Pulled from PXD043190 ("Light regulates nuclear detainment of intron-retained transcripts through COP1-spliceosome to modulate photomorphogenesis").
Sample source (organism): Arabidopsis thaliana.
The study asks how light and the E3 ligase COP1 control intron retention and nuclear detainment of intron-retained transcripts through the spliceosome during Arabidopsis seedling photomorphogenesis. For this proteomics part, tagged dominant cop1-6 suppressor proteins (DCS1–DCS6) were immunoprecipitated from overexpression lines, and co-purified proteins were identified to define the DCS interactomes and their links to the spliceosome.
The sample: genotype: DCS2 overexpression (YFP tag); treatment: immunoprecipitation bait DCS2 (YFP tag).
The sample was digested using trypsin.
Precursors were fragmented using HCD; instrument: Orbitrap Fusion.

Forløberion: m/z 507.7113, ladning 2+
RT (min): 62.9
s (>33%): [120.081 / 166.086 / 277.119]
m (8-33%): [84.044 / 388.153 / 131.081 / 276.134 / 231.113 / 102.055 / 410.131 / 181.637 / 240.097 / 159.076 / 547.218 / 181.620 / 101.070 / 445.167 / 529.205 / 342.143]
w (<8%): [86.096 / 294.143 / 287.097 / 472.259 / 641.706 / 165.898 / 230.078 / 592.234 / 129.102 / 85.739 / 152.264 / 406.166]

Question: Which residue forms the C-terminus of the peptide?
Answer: F (phenylalanine).

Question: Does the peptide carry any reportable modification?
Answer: No modification to report.

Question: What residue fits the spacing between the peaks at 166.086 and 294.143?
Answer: The difference is 128.057, which corresponds to glutamine (Q), residue mass 128.059.

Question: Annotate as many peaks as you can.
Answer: y1 166.09, y2 294.14, b2 159.08, b5 445.17, b6 592.23, y2-H2O 276.13, y2-NH3 277.12, a2 131.08, internal ND 230.08, internal NDG 287.10, imm(E-H2O) 84.04, imm(Q) 101.07, imm(E) 102.06, imm(F) 120.08

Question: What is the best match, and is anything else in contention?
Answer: SANDGFEQF
Probability: 99%

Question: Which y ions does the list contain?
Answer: y1 and y2.

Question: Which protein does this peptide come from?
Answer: Replicase polyprotein 1ab protein (AXX17_At2g42460, A0A178VWG8), residues 54 to 62 (other genes whose proteins hold it: 2).

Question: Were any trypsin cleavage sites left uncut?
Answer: No.